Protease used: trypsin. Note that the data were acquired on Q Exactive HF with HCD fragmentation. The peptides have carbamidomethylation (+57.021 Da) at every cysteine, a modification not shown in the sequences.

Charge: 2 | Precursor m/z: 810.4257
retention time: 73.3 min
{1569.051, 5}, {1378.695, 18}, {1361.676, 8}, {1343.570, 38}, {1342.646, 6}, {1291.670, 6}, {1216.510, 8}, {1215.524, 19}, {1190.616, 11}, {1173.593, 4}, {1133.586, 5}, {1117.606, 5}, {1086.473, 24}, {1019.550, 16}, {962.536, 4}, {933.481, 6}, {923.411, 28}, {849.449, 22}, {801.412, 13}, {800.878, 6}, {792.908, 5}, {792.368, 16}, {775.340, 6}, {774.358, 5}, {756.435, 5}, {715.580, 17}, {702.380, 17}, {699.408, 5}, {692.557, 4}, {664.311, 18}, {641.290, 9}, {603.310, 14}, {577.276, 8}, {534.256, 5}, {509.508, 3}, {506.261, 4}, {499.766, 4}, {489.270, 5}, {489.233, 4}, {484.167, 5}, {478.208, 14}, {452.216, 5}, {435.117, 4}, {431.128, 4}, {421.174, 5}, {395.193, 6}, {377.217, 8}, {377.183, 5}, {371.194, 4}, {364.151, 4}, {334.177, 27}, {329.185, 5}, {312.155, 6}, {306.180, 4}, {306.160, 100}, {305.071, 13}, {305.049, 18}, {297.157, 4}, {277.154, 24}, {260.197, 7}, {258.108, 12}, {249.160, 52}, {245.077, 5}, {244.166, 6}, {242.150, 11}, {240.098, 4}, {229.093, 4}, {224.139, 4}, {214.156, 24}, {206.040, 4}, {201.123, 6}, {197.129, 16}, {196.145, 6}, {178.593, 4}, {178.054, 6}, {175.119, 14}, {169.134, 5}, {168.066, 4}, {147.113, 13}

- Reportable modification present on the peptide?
  None to report.

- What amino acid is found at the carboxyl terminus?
  Residue: lysine (K).

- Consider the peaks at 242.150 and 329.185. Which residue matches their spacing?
  A gap of 87.035 fits serine (S), residue mass 87.032.

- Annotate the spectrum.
  147.113 = y1 +K; 260.197 = y2 +L; 489.270 = y4 +ND; 603.310 = y5 +N; 702.380 = y6 +V; 849.449 = y7 +F; 962.536 = y8 +L; 1019.550 = y9 +G; 1133.586 = y10 +N; 1190.616 = y11 +G; 1291.670 = y12 +T; 1378.695 = y13 +S; 242.150 = b2 +QL; 329.185 = b3 +S; 1173.593 = y11-NH3; 1361.676 = y13-NH3; 224.139 = b2-H2O; 312.155 = b3-NH3; 641.290 = b7-NH3; 1342.646 = b13-H2O; 214.156 = a2; 801.412 = precursor-H2O++; 229.093 = int GNG

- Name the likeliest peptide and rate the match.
  QLSTGNGLFVNNDLK
Posterior probability: 0.99

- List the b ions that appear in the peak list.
  b2 and b3.

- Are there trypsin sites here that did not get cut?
  No missed cleavages.

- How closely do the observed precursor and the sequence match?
  Against the calculated m/z of 810.4230, the error is +3.3 ppm.

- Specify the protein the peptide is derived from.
  Alpha-1-antitrypsin 1-1 (Serpina1a, P07758), residues 129 to 143 (other genes whose proteins hold it: 4).